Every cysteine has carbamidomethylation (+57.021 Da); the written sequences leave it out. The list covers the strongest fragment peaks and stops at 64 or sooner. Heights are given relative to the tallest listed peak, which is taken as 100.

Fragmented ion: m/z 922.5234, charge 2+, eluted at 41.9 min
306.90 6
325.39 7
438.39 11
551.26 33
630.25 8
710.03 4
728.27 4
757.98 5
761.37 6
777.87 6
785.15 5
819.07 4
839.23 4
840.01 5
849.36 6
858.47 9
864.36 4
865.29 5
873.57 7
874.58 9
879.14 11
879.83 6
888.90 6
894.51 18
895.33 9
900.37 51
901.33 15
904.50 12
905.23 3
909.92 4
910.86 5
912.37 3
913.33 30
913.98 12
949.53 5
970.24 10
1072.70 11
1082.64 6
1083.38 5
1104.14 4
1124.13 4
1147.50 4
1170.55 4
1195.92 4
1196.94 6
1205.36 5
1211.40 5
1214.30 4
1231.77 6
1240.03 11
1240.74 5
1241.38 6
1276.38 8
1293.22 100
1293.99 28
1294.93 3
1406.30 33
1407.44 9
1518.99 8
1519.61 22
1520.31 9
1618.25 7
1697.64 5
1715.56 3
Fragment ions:
y7: 839.23
y8: 970.24
y13: 1519.61
y15(2+): 858.47
b3: 325.39
b5: 551.26
b7: 761.37
b8: 874.58
b4 or y3: 438.39
prec-18(2+): 913.33
Possible peptides: {"KPVILPIIMEASNYQK": "99%"}
Modified residues: none; Mass error: +2.4 ppm; Matched intensity: 21%; Bonds covered: 6 of 15; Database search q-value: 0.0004; Measured neutral mass: 1843.032 Da; Residues the ladder does not order: P2-V3, P6-I7, E10-K16

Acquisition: The biological source of the sample is Trichococcus patagoniensis. The peptides result from digestion with trypsin. The instrument in this experiment was LTQ Orbitrap; ions were fragmented by CID. Fragment tolerance: 0.5 m/z.